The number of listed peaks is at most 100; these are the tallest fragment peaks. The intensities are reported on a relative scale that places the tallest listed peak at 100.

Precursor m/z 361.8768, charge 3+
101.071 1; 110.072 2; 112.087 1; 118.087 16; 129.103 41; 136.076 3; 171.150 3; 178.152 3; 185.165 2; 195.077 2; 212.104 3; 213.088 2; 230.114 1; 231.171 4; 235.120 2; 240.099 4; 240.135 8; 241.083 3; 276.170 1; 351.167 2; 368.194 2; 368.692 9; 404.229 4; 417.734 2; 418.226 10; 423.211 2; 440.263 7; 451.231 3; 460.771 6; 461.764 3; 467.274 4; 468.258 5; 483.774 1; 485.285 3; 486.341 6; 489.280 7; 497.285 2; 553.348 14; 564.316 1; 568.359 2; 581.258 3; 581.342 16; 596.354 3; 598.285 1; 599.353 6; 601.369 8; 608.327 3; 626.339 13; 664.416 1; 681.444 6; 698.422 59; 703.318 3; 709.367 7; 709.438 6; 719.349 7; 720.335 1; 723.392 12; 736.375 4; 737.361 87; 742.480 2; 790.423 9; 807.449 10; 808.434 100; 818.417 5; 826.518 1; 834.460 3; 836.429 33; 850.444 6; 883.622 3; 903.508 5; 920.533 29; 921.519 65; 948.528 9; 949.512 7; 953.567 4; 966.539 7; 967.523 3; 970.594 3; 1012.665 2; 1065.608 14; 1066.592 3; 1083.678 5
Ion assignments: y1 118.087; y2 231.171; y4 486.341; y5 601.369; y6 698.422; y7 826.518; b5 598.285; b8 966.539; b8(2+) 483.774; b2-H2O 240.099; b2-NH3 241.083; b3-H2O 368.194; b5-NH3 581.258; b6-H2O 736.375; b6-NH3 737.361; b6-H2O(2+) 368.692; b7-NH3 836.429; b7-H2O(2+) 418.226; b8-H2O 948.528; b8-NH3 949.512; a1 101.071; a2 230.114; internal PDRV 468.258; internal KPDR 497.285; internal PDRVL 581.342; imm R-NH3 112.087
Putative peptide: QEKPDRVLV
Estimated probability: 99%
Molecular formula: C47H82N14O15
Intensity explained: 39%
Cleavages seen: 6 of 8
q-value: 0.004
Protein's organism: Homo sapiens
Observed mass: 1082.609 Da

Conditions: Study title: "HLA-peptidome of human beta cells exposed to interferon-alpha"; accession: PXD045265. The sample was taken from Homo sapiens. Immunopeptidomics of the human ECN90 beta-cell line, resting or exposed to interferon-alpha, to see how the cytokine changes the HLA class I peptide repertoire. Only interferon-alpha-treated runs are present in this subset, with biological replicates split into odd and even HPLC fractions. Conditions of this sample: strain: ECN90 beta-cell line; material: pancreatic beta cells; treatment: interferon-alpha; fraction: odd HPLC fractions pool. The spectra come from peptides that were not subjected to protease digestion. MS instrument: Q Exactive HF.